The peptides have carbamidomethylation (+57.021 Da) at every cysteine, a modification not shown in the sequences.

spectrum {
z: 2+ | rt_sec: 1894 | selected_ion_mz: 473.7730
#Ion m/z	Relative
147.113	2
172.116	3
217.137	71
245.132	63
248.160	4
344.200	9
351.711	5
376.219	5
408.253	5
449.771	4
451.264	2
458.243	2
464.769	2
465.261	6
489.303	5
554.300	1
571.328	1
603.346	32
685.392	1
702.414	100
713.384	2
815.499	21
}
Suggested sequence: MLVNIQTK - 99%
Elemental formula: C41H75N11O12S
Share of listed intensity explained: 97%
Bond coverage: 7 of 7
Precursor neutral mass: 945.531 Da
Annotated peaks: 147.113 (y1+), 217.137 (a2+), 245.132 (b2+), 248.160 (y2+), 344.200 (b3+), 351.711 (y6++), 376.219 (y3+), 408.253 (y7++), 458.243 (b4+), 464.769 (p-H2O++), 465.261 (p-NH3++), 489.303 (y4+), 554.300 (b5-NH3+), 571.328 (b5+), 603.346 (y5+), 685.392 (y6-NH3+), 702.414 (y6+), 815.499 (y7+)

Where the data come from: Dissociation method: HCD. Material: synthetic peptides.